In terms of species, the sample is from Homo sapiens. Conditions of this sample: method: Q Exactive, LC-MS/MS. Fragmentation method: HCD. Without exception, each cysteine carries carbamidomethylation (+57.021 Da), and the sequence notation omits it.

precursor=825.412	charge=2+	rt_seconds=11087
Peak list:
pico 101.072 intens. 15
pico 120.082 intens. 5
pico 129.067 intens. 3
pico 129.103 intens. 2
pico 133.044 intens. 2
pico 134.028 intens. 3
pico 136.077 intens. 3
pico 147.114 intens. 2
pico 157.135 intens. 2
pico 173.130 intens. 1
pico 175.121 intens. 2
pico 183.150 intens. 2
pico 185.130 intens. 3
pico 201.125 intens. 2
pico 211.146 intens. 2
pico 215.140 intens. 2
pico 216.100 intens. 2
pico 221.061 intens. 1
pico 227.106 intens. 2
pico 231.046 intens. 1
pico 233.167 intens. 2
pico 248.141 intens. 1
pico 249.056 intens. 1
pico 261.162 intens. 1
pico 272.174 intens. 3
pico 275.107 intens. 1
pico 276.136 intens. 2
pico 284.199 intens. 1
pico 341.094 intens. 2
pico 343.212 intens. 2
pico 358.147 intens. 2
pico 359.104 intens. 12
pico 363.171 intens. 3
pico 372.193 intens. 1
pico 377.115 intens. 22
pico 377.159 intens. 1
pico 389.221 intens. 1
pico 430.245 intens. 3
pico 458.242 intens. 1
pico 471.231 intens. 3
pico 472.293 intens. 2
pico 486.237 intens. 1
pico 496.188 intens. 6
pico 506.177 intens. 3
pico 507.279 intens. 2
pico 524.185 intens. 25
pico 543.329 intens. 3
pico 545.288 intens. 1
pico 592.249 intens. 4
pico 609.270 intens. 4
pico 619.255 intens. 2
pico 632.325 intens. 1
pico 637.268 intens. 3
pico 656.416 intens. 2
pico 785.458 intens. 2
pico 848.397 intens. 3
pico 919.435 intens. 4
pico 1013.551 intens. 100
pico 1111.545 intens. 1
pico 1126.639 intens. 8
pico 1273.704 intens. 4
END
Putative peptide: CSQ[Deamidated]FIPMEIISAPR, very high, 99%
Share of listed intensity explained: 75% | Cleavages seen: 10 of 13 | Species: Homo sapiens | Observed mass: 1648.809 Da | Residues the ladder does not order: C1-Q3, P6-M7
Explained peaks:
- imm. F, 120.082
- a1, 133.044
- IS-CO internal, 173.130
- y1, 175.121
- IP-CO internal, 183.150
- IS internal, 201.125
- IP internal, 211.146
- FI-CO internal, 233.167
- FI internal, 261.162
- y2, 272.174
- y3, 343.212
- PME internal, 358.147
- b3-H2O, 359.104
- b3, 377.115
- y4, 430.245
- IPME internal, 471.231
- a4, 496.188
- b4-H2O, 506.177
- y9++, 507.279
- b4, 524.185
- y5, 543.329
- a5, 609.270
- b5-H2O, 619.255
- b5, 637.268
- y6, 656.416
- y7, 785.458
- y9, 1013.551
- y10, 1126.639
- y11, 1273.704